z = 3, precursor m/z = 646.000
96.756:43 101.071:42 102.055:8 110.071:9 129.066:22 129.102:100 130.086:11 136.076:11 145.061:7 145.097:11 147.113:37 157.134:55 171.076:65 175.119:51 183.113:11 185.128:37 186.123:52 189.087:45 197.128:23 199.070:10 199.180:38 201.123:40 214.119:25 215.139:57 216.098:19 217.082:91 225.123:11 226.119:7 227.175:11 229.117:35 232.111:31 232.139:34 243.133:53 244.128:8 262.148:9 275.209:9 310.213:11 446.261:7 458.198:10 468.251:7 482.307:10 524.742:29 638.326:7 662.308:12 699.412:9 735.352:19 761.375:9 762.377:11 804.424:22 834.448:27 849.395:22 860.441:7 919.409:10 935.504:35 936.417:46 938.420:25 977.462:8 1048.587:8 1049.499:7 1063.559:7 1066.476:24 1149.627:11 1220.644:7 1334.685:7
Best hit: TDLGSQNATLTTEESIKK (90%)
PTMs: none; Formula: C80H138N22O33; Monoisotopic mass: 1934.9797 Da; Bonds covered: 7 of 17; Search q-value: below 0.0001; Protein: Uncharacterized protein (TRIADDRAFT_37770, B3RWQ8); Protein positions: 202-219; Residues whose order the peaks leave open: T1-D2, L3-A8, T12-I16
Assigned peaks: 101.071 -> immonium Q | 102.055 -> immonium E | 129.102 -> y1-H2O | 130.086 -> y1-NH3 | 147.113 -> y1 | 189.087 -> a2 | 199.070 -> b2-H2O | 217.082 -> b2 | 275.209 -> y2 | 468.251 -> y8^2 | 834.448 -> y7 | 935.504 -> y8 | 1048.587 -> y9 | 1149.627 -> y10

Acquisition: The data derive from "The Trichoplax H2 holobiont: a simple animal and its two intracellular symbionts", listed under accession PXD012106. Sample source (organism): Trichoplax sp. H2. Conditions of this sample: material: whole animals. The sample was digested using trypsin. Mass spectrometer Q Exactive, fragmentation HCD.